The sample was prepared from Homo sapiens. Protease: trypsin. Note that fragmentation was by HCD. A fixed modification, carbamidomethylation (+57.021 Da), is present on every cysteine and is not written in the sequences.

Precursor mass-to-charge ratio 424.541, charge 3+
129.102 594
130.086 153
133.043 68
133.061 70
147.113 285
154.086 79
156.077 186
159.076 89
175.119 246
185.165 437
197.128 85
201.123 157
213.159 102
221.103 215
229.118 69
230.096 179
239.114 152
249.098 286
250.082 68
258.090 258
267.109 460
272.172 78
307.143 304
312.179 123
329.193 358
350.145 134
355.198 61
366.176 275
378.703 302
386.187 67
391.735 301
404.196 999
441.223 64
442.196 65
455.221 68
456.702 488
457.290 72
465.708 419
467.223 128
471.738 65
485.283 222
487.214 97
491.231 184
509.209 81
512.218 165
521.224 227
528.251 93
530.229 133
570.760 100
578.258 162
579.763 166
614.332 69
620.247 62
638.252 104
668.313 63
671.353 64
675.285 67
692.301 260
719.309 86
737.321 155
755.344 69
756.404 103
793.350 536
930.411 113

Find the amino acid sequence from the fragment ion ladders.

Neutral precursor mass: 1270.601 Da, from m/z 424.541 at charge 3+.

The y-ion series, read from the C-terminus, with a start of 19.018 (water plus a proton):
y1 147.113: +128.095 = K
y2 307.143: +160.030 = C(+57.02)
y3 404.196: +97.053 = P
y4 491.231: +87.035 = S
y5 578.258: +87.027 = S
y6 692.301: +114.043 = N
y7 793.350: +101.049 = T
y8 930.411: +137.061 = H
From the final y ion to the full peptide (MH+): 341.20 = a gap (residues unknown)

Putting the steps together: {341.20}HTNSSPCK. This is not a full sequence.

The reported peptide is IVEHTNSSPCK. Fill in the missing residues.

341.20 = IVE (calculated 341.195)
Peptide mass: 1270.598 Da (calculated).

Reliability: 99%
Peak labels: [(404.196, "y3"), (129.102, "y1-H2O"), (793.350, "y7"), (456.702, "y8-H2O²⁺"), (267.109, "int. EH"), (185.165, "a2"), (465.708, "y8²⁺"), (307.143, "y2"), (249.098, "int. EH-H2O"), (147.113, "y1"), (366.176, "int. VEH"), (692.301, "y6"), (258.090, "int. PC"), (521.224, "y9-H2O²⁺"), (221.103, "int. HT-H2O"), (491.231, "y4"), (230.096, "int. PC-CO"), (579.763, "y10²⁺"), (578.258, "y5"), (201.123, "int. VE-CO"), (130.086, "y1-NH3"), (239.114, "int. HT"), (530.229, "y9²⁺"), (467.223, "int. VEHT"), (930.411, "y8"), (213.159, "b2"), (570.760, "y10-H2O²⁺"), (229.118, "int. VE"), (133.043, "C(cam) immonium"), (386.187, "y3-H2O")]